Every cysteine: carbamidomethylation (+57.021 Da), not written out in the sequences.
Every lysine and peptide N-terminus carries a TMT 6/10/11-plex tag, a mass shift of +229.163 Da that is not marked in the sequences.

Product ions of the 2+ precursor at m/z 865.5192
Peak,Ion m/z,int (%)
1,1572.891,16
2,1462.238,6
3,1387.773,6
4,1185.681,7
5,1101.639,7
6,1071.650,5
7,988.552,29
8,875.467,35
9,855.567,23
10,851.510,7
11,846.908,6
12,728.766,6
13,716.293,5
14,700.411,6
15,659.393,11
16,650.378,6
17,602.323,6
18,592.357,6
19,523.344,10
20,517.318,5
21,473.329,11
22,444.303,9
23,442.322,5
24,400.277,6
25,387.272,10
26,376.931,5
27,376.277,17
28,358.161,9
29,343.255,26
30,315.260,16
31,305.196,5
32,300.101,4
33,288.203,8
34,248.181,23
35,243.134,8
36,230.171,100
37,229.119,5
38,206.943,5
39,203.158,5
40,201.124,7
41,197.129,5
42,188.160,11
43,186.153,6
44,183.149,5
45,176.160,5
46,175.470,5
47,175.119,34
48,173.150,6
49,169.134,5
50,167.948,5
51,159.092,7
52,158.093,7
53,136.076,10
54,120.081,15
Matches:
* LTTNTDLILEVLR (confidence 99%)
Molecular formula: C74[13C]4H137N18[15N]O24; Calculated mass: 1729.0188 Da; Precursor error: +2.9 ppm; Cleavages seen: 10 of 12
Explained peaks:
- 175.12: y1
- 288.20: y2
- 387.27: y3
- 855.57: y7
- 1071.65: y9
- 1185.68: y10
- 1387.77: y12
- 343.26: b1
- 444.30: b2
- 659.39: b4
- 875.47: b6
- 988.55: b7
- 1101.64: b8
- 158.09: y1-17
- 315.26: a1
- 230.17: tag ion

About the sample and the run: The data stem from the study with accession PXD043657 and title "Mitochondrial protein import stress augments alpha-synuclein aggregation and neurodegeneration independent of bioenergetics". Derived from Mus musculus. Triton X-100 insoluble spinal cord fraction, EasyPep trypsin/Lys-C digestion, TMT labelling, pooled, high-pH reversed-phase fractionation into 8 fractions, 135 min nanoLC gradient, Orbitrap Fusion Lumos, MS2 at 50k resolution. Recorded for this sample: material: spinal cord, Triton X-100 insoluble fraction; extract: 0.5% Triton X-100 insoluble fraction. Proteins were digested with trypsin. Spectrometer: Orbitrap Fusion Lumos.